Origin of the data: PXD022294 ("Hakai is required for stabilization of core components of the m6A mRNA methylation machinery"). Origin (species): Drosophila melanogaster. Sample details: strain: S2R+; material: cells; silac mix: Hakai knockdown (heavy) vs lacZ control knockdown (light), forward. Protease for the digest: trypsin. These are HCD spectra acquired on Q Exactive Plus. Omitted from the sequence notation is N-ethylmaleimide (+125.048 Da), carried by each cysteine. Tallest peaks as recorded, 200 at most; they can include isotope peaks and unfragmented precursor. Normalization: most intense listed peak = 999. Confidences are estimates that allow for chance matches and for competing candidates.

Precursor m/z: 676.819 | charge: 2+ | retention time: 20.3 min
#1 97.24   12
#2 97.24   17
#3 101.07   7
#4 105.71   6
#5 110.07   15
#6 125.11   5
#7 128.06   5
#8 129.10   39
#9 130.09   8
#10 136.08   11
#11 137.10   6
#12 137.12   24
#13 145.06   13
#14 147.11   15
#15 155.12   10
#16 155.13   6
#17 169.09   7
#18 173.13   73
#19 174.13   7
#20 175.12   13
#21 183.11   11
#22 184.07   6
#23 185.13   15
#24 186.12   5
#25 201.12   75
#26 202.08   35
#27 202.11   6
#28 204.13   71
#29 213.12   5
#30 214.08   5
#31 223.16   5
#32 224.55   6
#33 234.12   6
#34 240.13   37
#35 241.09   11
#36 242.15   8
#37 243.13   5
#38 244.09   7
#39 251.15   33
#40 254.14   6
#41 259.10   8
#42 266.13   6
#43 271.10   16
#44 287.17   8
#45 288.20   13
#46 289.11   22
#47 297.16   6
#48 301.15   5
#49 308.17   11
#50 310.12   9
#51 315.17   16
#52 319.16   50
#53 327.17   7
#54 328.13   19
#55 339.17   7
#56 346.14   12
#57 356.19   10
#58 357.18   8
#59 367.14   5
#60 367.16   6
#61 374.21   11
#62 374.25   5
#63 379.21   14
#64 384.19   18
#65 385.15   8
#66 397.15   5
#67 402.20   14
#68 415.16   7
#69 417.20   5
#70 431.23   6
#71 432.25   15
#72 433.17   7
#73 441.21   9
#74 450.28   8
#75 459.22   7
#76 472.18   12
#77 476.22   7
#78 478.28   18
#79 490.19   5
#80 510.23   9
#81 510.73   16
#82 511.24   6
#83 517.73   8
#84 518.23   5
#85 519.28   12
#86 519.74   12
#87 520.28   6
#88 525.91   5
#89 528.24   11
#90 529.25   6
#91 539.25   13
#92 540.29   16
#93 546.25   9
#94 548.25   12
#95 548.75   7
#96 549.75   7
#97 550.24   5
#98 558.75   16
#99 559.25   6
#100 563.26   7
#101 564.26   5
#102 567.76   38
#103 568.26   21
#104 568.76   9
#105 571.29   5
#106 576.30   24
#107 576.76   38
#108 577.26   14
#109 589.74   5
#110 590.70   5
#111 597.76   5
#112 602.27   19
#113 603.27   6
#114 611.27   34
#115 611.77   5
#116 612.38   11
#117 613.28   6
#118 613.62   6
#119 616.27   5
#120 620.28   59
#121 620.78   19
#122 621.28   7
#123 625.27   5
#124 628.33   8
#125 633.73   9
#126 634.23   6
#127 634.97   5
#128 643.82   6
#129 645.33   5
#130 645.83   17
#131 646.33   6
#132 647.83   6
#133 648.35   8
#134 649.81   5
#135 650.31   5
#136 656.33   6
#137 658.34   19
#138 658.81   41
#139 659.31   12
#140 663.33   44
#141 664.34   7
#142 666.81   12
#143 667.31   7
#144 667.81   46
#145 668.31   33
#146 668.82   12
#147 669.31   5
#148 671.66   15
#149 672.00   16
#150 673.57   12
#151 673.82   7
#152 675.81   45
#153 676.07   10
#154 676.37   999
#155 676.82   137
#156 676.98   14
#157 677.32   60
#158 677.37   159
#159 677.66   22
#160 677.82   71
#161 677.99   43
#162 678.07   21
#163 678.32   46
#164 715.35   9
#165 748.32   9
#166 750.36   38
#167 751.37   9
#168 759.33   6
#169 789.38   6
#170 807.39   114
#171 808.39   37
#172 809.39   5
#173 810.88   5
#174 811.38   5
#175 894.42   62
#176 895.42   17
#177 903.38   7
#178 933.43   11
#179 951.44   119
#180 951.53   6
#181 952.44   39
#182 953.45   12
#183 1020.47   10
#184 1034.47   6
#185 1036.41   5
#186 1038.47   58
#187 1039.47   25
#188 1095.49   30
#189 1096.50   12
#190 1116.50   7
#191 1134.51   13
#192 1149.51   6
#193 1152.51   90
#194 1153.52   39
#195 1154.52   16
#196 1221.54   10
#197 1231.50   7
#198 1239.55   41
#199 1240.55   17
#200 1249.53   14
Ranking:
- LSGGSGSGSSGSLN(+0.98)GK (confidence 0.99)
PTMs: deamidation on N14; Protein: choline-phosphate cytidylyltransferase (Pcyt1, Q7K4C7); Protein's organism: Drosophila melanogaster; Residues the ladder does not order: none
Peak annotations:
- 129.10: y1-H2O
- 130.09: y1-NH3
- 145.06: internal SG
- 147.11: y1
- 173.13: a2
- 174.13: a2 13C
- 183.11: b2-H2O
- 184.07: internal SGG-H2O
- 186.12: y2-H2O
- 201.12: b2
- 202.08: internal SGG
- 204.13: y2
- 240.13: b3-H2O
- 259.10: internal GGSG
- 287.17: a4
- 289.11: internal SGGS
- 297.16: b4-H2O
- 301.15: y3-H2O
- 315.17: b4
- 319.16: y3
- 374.21: a5
- 384.19: b5-H2O
- 402.20: b5
- 431.23: a6
- 432.25: y4
- 441.21: b6-H2O
- 459.22: b6
- 476.22: y11(2+)
- 510.73: y12-H2O(2+)
- 511.24: y12-H2O(2+) 13C
- 519.28: y5
- 519.74: y12(2+)
- 520.28: y5 13C
- 528.24: b7-H2O
- 529.25: b7-H2O 13C
- 539.25: y13-H2O(2+)
- 546.25: b7
- 548.25: y13(2+)
- 548.75: y13(2+) 13C
- 567.76: y14-H2O(2+)
- 568.26: y14-H2O(2+) 13C
- 568.76: y14-H2O(2+) 13C2
- 576.30: y6
- 576.76: y14(2+)
- 577.26: y14(2+) 13C
- 611.27: y15-H2O(2+)
- 611.77: y15-H2O(2+) 13C
- 620.28: y15(2+)
- 620.78: y15(2+) 13C
- 621.28: y15(2+) 13C2
- 663.33: y7
- 664.34: y7 13C
- 667.81: parent-H2O(2+)
- 668.31: parent-H2O(2+) 13C
- 668.82: parent-H2O(2+) 13C2
- 676.82: parent(2+)
- 677.32: parent(2+) 13C
- 677.82: parent(2+) 13C2
- 750.36: y8
- 751.37: y8 13C
- 759.33: b10-H2O
- 789.38: y9-H2O
- 807.39: y9
- 808.39: y9 13C
- 809.39: y9 13C2
- 894.42: y10
- 895.42: y10 13C
- 903.38: b12-H2O
- 933.43: y11-H2O
- 951.44: y11
- 952.44: y11 13C
- 953.45: y11 13C2
- 1020.47: y12-H2O
- 1034.47: b13
- 1038.47: y12
- 1039.47: y12 13C
- 1095.49: y13
- 1096.50: y13 13C
- 1134.51: y14-H2O
- 1149.51: b14
- 1152.51: y14
- 1153.52: y14 13C
- 1154.52: y14 13C2
- 1221.54: y15-H2O
- 1239.55: y15
- 1240.55: y15 13C